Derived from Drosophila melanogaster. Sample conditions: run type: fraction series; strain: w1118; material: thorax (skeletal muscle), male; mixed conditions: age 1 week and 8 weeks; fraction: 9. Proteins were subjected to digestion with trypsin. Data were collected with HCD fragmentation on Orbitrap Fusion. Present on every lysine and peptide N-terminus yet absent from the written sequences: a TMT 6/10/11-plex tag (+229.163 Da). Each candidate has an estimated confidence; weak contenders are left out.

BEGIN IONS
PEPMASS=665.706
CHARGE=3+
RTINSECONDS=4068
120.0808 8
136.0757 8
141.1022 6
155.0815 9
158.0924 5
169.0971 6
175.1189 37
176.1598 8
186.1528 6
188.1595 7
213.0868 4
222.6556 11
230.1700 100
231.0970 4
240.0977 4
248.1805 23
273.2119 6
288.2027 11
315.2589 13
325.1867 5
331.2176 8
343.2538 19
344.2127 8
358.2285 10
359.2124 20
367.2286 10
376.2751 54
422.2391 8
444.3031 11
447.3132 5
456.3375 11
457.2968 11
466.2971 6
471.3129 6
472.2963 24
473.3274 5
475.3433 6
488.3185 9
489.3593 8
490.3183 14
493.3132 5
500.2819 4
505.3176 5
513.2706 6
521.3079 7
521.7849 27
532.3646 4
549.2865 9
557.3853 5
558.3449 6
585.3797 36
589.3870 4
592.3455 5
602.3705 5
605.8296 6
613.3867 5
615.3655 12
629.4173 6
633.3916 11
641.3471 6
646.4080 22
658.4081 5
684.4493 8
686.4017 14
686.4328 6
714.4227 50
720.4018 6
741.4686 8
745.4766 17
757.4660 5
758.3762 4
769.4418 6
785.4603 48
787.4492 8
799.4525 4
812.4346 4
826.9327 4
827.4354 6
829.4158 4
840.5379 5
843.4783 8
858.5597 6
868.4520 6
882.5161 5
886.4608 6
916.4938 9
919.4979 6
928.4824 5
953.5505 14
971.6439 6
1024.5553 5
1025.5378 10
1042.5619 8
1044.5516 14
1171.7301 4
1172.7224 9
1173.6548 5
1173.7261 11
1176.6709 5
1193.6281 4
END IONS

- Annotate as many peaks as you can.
  175.1189 [y1 +R] | 331.2176 [y2 +R] | 444.3031 [y3 +L] | 222.6556 [y3^2] | 1042.5619 [y9] | 521.7849 [y9^2] | 605.8296 [y11^2 +PA] | 641.3471 [y12^2 +A] | 826.9327 [y15^2 +IEE] | 343.2538 [b1 +I] | 456.3375 [b2 +I] | 585.3797 [b3 +E] | 714.4227 [b4 +E] | 785.4603 [b5 +A] | 882.5161 [b6 +P] | 953.5505 [b7 +A] | 158.0924 [y1-NH3] | 758.3762 [y6-NH3] | 928.4824 [y8-NH3] | 1024.5553 [y9-H2O] | 1025.5378 [y9-NH3] | 513.2706 [y9-NH3^2] | 1193.6281 [y11-NH3] | 315.2589 [a1] | 557.3853 [a3] | 686.4328 [a4] | 757.4660 [a5] | 230.1700 [intact tag] | 827.4354 [y15^2 iso1]

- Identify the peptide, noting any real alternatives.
  IIEEAPAPGLSEDLRR (confidence 0.99)

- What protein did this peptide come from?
  GM14617p (Mccc1, Q9V9T5), residues 263 to 278.

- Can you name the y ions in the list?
  y1, y2, y3, y9, y11, y12 and y15.

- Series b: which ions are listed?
  b1, b2, b3, b4, b5, b6 and b7.

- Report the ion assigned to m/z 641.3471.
  For m/z 641.3471, the assignment is y12^2: the last 12 residues (APAPGLSEDLRR), charge 2+.